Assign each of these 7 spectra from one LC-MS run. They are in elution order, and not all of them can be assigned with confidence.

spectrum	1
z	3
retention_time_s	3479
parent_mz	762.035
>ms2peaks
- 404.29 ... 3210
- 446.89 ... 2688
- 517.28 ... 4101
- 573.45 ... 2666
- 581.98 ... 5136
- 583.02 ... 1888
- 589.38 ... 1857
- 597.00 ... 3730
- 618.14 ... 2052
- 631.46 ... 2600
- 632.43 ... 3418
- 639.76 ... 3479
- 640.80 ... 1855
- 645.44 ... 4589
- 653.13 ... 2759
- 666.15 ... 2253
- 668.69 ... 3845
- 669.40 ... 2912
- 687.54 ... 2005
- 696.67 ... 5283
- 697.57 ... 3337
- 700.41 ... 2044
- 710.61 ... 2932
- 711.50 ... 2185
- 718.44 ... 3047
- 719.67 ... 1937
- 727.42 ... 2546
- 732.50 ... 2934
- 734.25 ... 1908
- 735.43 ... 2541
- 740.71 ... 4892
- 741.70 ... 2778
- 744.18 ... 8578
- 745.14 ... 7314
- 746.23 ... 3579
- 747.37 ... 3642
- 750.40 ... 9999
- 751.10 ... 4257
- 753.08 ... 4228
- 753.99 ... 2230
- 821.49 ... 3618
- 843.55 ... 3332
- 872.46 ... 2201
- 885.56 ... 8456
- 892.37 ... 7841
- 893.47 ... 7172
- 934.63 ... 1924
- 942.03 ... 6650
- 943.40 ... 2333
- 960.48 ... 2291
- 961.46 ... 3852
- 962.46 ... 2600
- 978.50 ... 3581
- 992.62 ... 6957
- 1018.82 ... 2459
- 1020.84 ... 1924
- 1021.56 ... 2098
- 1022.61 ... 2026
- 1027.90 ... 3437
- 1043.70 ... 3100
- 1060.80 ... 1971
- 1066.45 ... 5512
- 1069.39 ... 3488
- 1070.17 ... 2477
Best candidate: no confident match

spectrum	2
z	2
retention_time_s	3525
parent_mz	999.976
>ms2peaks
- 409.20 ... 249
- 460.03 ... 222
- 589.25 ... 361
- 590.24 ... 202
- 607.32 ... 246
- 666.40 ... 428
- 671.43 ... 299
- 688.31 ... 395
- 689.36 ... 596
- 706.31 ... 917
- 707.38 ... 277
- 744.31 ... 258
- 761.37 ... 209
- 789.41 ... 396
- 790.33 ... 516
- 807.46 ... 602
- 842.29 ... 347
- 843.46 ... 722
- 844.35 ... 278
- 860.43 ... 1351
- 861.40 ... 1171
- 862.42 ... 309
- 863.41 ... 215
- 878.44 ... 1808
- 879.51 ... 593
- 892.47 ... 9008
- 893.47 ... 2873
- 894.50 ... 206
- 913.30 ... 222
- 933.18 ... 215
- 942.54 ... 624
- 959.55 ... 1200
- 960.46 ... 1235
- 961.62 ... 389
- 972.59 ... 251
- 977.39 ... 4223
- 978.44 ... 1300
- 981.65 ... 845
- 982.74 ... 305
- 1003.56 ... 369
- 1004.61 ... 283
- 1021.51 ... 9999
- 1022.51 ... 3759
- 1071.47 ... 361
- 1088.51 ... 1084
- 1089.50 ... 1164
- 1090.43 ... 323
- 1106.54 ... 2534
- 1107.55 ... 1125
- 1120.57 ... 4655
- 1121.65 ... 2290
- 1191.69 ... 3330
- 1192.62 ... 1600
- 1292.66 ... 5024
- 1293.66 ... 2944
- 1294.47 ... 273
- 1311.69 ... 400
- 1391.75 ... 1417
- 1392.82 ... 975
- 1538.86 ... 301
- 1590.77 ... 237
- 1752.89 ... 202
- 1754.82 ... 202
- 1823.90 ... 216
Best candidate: NEDTFVTAVEPEGSLYAR picked at isotope +1 (confident)
Chemical formula: C87H132N22O32
Matched intensity: 91%
What each peak is: 409.20: y3+, 666.40: y6+, 892.47: y8+, 1021.51: y9+, 1120.57: y10+, 1191.69: y11+, 1292.66: y12+, 1391.75: y13+, 1538.86: y14+, 1754.82: y16+, 942.54: y17++, 607.32: b5+, 706.31: b6+, 807.46: b7+, 878.44: b8+, 977.39: b9+, 1106.54: b10+, 1752.89: b16+, 1823.90: b17+, 1003.56: y9-H2O+, 589.25: b5-H2O+, 688.31: b6-H2O+, 689.36: b6-NH3+, 789.41: b7-H2O+, 790.33: b7-NH3+, 860.43: b8-H2O+, 959.55: b9-H2O+, 960.46: b9-NH3+, 1088.51: b10-H2O+, 1089.50: b10-NH3+, 707.38: b6+ 13C, 879.51: b8+ 13C, 893.47: y8+ 13C, 961.62: b9-NH3+ 13C, 978.44: b9+ 13C, 1004.61: y9-H2O+ 13C, 1022.51: y9+ 13C, 1090.43: b10-NH3+ 13C, 1107.55: b10+ 13C, 1121.65: y10+ 13C, 1192.62: y11+ 13C, 1293.66: y12+ 13C, 1392.82: y13+ 13C

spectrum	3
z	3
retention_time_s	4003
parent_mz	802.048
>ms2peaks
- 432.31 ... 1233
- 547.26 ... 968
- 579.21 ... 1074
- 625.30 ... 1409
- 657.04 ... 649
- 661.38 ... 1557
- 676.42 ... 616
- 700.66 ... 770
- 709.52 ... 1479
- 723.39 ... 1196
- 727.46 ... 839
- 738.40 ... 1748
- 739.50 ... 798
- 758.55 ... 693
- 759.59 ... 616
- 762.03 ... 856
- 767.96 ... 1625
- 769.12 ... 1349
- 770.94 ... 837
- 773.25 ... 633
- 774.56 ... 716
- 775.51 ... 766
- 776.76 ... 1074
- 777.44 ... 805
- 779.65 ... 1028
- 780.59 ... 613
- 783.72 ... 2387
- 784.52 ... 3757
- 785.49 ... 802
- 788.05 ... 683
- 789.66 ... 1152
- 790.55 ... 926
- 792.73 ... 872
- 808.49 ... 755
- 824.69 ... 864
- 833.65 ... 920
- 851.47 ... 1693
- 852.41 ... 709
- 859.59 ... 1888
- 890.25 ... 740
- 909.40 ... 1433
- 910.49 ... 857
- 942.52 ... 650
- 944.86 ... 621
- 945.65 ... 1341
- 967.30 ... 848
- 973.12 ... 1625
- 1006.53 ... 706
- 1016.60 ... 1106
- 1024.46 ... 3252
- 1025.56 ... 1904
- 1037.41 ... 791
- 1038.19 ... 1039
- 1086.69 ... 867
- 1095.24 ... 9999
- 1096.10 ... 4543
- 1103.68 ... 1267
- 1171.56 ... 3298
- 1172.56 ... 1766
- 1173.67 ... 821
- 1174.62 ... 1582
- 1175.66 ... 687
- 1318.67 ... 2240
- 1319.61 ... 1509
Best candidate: TIDENLDELHEGSVIIYDGDR picked at isotope +1 (fairly confident)
Chemical formula: C102H159N27O40
Matched intensity: 32%
What each peak is: 625.30: y5+, 738.40: y6+, 851.47: y7+, 859.59: y15++, 973.12: y17++, 1095.24: y19++, 727.46: b13++, 776.76: b14++, 833.65: b15++, 890.25: b16++, 784.52: b7-NH3+, 739.50: y6+ 13C, 785.49: b7-NH3+ 13C, 852.41: y7+ 13C

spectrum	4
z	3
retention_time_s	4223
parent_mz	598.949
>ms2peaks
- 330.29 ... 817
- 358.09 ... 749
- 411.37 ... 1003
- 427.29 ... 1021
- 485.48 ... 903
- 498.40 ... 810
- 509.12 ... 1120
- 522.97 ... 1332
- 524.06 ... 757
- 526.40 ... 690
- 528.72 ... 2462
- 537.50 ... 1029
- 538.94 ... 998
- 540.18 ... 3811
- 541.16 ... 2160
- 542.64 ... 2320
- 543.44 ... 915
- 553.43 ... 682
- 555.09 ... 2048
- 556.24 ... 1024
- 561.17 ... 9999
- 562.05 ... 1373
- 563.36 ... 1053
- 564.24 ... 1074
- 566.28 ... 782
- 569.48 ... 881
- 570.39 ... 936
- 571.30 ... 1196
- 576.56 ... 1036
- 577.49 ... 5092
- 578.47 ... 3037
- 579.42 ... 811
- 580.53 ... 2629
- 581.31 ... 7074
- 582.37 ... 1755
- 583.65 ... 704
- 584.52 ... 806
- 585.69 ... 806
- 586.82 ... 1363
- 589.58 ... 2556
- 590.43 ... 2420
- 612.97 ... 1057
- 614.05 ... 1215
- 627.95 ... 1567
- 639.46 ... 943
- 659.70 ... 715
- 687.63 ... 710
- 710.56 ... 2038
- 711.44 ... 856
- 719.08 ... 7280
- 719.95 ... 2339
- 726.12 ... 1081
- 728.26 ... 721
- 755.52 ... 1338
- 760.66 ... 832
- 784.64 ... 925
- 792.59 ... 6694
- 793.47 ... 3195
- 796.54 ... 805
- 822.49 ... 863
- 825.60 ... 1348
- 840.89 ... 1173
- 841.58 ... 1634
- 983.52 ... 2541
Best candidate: LPFPDDHFDAVFAM[+15.9949]R picked at isotope +1 (confident)
Chemical formula: C83H116N20O23S
Matched intensity: 35%
What each peak is: 540.18: y4+, 639.46: y5+, 710.56: y6+, 825.60: y7+, 612.97: y10++, 719.08: y12++, 792.59: y13++, 561.17: y14+++, 570.39: b5+, 822.49: b7+, 485.48: b8++, 627.95: b11++, 553.43: b5-NH3+, 728.26: b13-H2O++, 330.29: a3+, 711.44: y6+ 13C

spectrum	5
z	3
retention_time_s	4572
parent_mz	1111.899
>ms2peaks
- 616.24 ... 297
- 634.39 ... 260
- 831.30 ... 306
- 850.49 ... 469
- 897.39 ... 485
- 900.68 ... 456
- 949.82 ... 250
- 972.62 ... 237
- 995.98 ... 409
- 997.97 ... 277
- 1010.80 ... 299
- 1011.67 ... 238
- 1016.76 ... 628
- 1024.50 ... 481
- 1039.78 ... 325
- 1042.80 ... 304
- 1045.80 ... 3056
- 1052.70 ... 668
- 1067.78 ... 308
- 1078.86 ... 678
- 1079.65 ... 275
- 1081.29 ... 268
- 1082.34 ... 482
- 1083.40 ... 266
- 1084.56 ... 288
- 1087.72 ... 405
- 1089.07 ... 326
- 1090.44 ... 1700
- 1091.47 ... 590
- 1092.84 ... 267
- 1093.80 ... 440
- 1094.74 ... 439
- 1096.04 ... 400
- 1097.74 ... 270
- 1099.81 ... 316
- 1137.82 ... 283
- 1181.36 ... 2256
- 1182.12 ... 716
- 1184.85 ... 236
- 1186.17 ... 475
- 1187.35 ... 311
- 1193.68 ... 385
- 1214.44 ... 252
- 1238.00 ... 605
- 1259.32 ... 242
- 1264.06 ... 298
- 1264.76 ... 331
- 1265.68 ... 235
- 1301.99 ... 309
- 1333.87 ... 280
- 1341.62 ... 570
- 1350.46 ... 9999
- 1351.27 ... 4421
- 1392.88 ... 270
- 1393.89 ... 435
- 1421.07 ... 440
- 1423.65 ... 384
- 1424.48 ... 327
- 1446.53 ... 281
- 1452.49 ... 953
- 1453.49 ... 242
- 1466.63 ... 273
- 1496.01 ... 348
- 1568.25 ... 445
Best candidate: VVSGSGM[+15.9949]PQISAVAEVADVAADHDIPVIADGGIR picked at isotope +1 (fairly confident)
Chemical formula: C142H234N40O50S
Matched intensity: 42%
Protein: Inosine-5'-monophosphate dehydrogenase (guaB1, D4GX92)
Position in protein: 319-352
What each peak is: 897.39: y9+, 1052.70: y21++, 1137.82: y23++, 1181.36: y24++, 1350.46: y27++, 1452.49: y29++, 1045.80: y32+++, 634.39: b7+, 972.62: b10+, 616.24: b7-H2O+

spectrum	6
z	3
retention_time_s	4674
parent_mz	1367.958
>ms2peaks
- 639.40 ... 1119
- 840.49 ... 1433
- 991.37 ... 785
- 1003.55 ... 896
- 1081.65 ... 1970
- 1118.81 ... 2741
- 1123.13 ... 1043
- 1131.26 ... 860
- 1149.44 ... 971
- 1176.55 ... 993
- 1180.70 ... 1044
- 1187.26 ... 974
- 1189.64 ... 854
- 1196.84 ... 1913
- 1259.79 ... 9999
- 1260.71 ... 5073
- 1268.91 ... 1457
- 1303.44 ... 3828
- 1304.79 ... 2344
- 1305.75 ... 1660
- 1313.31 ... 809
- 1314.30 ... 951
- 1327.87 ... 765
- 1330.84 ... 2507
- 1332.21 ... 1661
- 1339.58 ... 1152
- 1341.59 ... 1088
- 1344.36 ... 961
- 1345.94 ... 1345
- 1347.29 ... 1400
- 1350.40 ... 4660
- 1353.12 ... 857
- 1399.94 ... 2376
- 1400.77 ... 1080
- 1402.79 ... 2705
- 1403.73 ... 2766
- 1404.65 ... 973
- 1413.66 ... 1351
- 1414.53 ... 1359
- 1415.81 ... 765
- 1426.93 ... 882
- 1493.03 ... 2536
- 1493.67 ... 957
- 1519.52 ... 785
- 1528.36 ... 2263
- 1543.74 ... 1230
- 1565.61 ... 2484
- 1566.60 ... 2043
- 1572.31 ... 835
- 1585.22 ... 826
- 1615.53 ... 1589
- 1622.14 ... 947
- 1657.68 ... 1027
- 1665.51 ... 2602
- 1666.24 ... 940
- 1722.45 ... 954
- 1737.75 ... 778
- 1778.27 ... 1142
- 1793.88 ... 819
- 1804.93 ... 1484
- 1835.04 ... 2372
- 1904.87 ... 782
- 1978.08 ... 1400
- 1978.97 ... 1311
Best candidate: ITDSEILTSSGGDVTGSAISSSDAGN[+0.9840]LYVNADYNYESAEK (leaning); alternatively ITDSEILTSSGGDVTGSAISSSDAGNLYVN[+0.9840]ADYNYESAEK (doubtful)
What each peak is (first sequence): 840.49: y7+, 1003.55: y8+, 1189.64: y10+, 1303.44: y11+, 1402.79: y12+, 1565.61: y13+, 1793.88: y15+, 1149.44: y21++, 1413.66: y27++, 1528.36: y30++, 1615.53: y32++, 1722.45: y34++, 1804.93: b19+, 1350.40: b28++, 1493.03: b31++, 1304.79: y25-H2O++, 1519.52: y30-H2O++, 1403.73: y12+ 13C, 1566.60: y13+ 13C

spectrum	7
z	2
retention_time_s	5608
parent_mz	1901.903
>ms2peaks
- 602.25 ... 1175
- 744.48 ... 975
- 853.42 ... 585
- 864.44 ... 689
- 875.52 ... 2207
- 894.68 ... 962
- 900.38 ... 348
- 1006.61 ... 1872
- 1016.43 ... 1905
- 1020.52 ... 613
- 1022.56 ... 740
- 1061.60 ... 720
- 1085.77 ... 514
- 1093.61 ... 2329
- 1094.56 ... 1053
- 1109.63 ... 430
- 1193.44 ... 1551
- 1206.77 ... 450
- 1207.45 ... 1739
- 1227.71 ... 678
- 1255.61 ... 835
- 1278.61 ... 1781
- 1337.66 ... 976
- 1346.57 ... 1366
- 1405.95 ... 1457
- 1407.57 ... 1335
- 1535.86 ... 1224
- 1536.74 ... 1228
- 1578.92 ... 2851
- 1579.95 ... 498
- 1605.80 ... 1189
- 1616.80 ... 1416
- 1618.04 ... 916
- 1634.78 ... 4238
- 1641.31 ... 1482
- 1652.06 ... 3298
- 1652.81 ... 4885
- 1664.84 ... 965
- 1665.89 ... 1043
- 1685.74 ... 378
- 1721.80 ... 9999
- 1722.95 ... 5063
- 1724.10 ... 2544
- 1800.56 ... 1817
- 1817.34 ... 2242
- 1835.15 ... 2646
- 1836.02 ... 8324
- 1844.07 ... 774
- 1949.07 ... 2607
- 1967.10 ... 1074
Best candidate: DVFGNVEAFLDSEEVSDLIGSELELAFADSPSDVGK picked at isotope +2 (fairly confident)
Chemical formula: C167H254N38O63
Matched intensity: 57%
Protein: Vitamin B12-dependent ribonucleotide reductase (JK351_13515, A0A8T5CFG5)
Position in protein: 808-843
What each peak is: 602.25: y6+, 875.52: y9+, 1022.56: y10+, 1093.61: y11+, 1206.77: y12+, 1664.84: y16+, 1721.80: y17+, 1835.15: y18+, 1207.45: b11+, 1652.06: b15+, 1967.10: b18+, 744.48: b7-NH3+, 1535.86: b14-NH3+, 1836.02: b17-H2O+, 1949.07: b18-H2O+, 1634.78: b15-NH3+ or y31++, 1094.56: y11+ 13C, 1536.74: b14-NH3+ 13C, 1665.89: y16+ 13C, 1722.95: y17+ 13C

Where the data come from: The sample analysed here came from Haloferax volcanii. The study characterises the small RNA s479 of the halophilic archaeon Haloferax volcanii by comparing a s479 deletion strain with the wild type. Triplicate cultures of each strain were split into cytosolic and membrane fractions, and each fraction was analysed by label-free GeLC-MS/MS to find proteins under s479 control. Cells lysed by sonication; cytosolic and membrane fractions separated by ultracentrifugation; 20 µg protein by 1D SDS-PAGE, 10 gel slices, in-gel trypsin digestion; C18 nano-LC (EASY-nLC II), 86 min gradient, LTQ Orbitrap Velos Pro, label-free. Recorded for this sample: strain: H66; genotype: wild type; material: cells; extract: cytosolic fraction; medium: Hv-Ca medium with uracil; time: exponential phase (OD650 0.6-0.74). The protein sample was treated with trypsin for digestion. Acquisition details: instrument LTQ Orbitrap Velos, fragmentation CID. MS2 resolution: low (0.5 m/z tolerance).